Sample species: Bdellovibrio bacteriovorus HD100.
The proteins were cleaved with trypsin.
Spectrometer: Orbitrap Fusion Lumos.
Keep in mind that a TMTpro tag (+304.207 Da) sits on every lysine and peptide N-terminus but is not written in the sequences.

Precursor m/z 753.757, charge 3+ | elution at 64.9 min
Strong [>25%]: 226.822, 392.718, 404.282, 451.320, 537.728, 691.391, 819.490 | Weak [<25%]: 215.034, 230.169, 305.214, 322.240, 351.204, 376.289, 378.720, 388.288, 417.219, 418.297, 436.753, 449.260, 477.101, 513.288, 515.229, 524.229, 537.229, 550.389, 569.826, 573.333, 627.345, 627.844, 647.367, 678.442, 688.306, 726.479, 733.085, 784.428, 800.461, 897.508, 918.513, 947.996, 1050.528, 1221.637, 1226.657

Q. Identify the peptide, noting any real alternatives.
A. {"LNDHLQLDEAQNLK": "99%"}

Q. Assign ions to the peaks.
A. 305.214 (whole tag), 392.718 (b4++), 418.297 (b1), 449.260 (b5++), 451.320 (y1), 513.288 (b6++), 569.826 (b7++), 627.345 (b8++), 627.844 (b8++ M+1), 647.367 (b3), 678.442 (y3), 784.428 (b4), 897.508 (b5)

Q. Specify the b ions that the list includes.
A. b1, b3, b4, b5, b6, b7 and b8.

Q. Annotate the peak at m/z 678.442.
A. The peak at m/z 678.442 belongs to y3, i.e. the last 3 residues (NLK), charge 1+.

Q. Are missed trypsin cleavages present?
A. It has none.

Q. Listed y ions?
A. y1 and y3.